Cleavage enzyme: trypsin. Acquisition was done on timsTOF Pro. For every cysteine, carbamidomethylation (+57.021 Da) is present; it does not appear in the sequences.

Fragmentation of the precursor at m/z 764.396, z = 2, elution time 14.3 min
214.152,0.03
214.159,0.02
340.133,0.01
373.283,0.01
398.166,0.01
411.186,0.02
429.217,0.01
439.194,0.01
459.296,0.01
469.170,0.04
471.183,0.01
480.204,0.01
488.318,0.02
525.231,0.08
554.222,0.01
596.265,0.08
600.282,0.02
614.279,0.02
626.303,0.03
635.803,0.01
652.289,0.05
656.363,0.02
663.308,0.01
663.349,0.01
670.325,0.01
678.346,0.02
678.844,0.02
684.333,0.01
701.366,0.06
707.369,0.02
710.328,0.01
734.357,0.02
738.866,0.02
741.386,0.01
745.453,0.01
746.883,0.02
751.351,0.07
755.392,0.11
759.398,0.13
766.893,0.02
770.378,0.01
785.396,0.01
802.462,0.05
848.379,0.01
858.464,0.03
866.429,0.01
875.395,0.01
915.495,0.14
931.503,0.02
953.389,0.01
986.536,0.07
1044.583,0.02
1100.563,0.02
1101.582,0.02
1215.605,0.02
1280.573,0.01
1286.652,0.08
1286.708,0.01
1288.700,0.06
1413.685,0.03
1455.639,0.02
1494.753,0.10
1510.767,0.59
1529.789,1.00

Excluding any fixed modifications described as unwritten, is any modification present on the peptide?
Nope.

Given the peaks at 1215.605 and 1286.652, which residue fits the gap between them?
Observed 71.047, residue mass 71.037, matched to alanine (A).

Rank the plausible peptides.
QIADNAGVNGENVVK - 99%

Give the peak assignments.
y9 (915.495), y7 (759.398), precursor-H2O^2 (755.392), b6-NH3 (596.265), b5-NH3 (525.231), y13 (1286.652), y10 (986.536), y8 (858.464), a2 (214.152), b4-NH3 (411.186), y12 (1215.605), y11 (1100.563), b7 (670.325), y4 (459.296), y7-H2O (741.386)

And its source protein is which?
60 kDa chaperonin, putative (PBANKA_1446800, A0A509AS38), residues 557 to 571.